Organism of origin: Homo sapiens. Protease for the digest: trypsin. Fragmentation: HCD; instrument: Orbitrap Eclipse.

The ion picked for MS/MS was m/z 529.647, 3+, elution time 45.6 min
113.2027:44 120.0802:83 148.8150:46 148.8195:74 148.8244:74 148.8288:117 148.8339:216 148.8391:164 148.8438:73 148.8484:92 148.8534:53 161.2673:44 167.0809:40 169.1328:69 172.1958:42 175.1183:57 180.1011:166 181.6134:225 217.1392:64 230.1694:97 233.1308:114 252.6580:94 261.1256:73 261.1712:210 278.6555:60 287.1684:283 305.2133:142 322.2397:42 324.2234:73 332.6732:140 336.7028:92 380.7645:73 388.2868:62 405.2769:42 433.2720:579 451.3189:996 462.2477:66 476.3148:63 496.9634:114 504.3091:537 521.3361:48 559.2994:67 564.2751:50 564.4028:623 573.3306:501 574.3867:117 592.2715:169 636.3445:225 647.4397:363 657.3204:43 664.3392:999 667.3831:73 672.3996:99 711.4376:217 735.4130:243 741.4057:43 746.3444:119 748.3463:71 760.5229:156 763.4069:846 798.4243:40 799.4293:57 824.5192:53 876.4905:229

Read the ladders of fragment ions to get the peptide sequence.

For the precursor at m/z 529.647 in charge state 3+, the neutral mass is 1585.919 Da.

y series, read from the C-terminus, starting from water plus a proton (19.018):
y1 451.3189: +432.3011 = K(+304.21)
y2 564.4028: +113.0839 = L/I
y3 711.4376: +147.0348 = M(+15.99)
y4 824.5192: +113.0816 = L/I
MH+ - last y ion: 762.41 = a stretch that the mass alone does not identify

b ladder, starting at 1.007 for a proton, read from the N-terminus:
b1 433.2720: +432.2647 = Q with the terminal +304.21
b2 504.3091: +71.0371 = A
b3 664.3392: +160.0301 = C(+57.02)
b4 763.4069: +99.0677 = V
b5 876.4905: +113.0836 = L/I
Step from the last b ion to MH+ less water: 692.43 = a stretch that the mass alone does not identify

It matches [+304.2071]-QAC[+57.0215]VLM[+15.9949]IK[+304.2071], which is 1585.918 Da by calculation. Telling L from I takes more than these masses.

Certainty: near certain, 99%
Explained peaks: y1 +K[+304.2071] (451.3189), y2 +I (564.4028), y3 +M[+15.9949] (711.4376), y4 +L (824.5192), b1 +[+304.2071]-Q (433.2720), b2 +A (504.3091), b3 +C[+57.0215] (664.3392), b4 +V (763.4069), b5 +L (876.4905), y3-CH4SO (647.4397), y4-CH4SO (760.5229), a1 (405.2769), a2 (476.3148), a3 (636.3445), a4 (735.4130), internal LM[+15.9949]-CO (233.1308), internal LM[+15.9949] (261.1256), cleaved tag (305.2133)